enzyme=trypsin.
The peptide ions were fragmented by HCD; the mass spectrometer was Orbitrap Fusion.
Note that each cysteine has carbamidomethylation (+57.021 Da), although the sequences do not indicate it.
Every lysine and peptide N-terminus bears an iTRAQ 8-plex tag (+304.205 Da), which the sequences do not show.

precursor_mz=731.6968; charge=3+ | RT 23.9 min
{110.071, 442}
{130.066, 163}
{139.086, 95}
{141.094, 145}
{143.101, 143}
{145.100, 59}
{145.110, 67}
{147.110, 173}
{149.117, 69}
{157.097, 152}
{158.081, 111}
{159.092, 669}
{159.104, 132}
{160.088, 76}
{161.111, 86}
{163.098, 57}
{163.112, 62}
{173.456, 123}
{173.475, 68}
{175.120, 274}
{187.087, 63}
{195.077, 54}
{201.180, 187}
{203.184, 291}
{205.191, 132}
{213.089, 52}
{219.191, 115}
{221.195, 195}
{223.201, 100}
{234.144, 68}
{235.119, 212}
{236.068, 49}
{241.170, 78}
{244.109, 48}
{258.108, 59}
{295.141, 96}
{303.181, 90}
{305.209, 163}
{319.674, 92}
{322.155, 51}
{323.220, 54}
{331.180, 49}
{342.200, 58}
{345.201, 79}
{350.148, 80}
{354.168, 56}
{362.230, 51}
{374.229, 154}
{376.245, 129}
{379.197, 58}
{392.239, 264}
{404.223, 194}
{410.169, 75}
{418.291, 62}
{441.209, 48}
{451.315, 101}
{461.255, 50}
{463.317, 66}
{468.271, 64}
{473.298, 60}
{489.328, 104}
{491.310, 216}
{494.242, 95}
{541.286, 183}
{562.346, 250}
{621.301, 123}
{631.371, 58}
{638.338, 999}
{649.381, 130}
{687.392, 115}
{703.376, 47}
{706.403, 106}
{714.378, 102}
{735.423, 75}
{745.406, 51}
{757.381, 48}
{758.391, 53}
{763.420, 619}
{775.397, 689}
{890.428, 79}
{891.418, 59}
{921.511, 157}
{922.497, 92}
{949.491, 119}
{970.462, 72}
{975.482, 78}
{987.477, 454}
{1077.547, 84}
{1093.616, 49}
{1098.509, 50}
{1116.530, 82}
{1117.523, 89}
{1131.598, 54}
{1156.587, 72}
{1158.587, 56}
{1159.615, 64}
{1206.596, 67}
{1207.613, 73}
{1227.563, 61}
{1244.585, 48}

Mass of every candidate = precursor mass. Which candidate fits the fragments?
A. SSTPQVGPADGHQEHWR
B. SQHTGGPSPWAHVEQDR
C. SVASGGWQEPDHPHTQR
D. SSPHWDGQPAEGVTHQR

Answer: C

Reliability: very strong, 99%
Fragment annotation: [(638.34, "y5"), (775.40, "y6"), (159.09, "Imm-W"), (763.42, "b6"), (987.48, "y8"), (110.07, "Imm-H"), (175.12, "y1"), (392.24, "b1"), (562.35, "b3"), (491.31, "b2"), (235.12, "int(HP)"), (404.22, "y3"), (541.29, "y4"), (921.51, "a7"), (649.38, "b4"), (621.30, "y5-NH3"), (949.49, "b7"), (706.40, "b5"), (494.24, "y8++"), (319.67, "y5++"), (303.18, "y2"), (1077.55, "b8"), (1116.53, "y9"), (350.15, "int(PDH)"), (890.43, "y7"), (970.46, "y8-NH3"), (1206.60, "b9"), (463.32, "a2"), (1227.56, "y10-NH3"), (473.30, "b2-H2O"), (258.11, "int(QE)"), (379.20, "y6-H2O++"), (631.37, "b4-H2O"), (213.09, "int(PD)"), (745.41, "b6-H2O"), (1098.51, "y9-H2O"), (757.38, "y6-H2O"), (244.11, "int(GW)"), (1244.59, "y10")]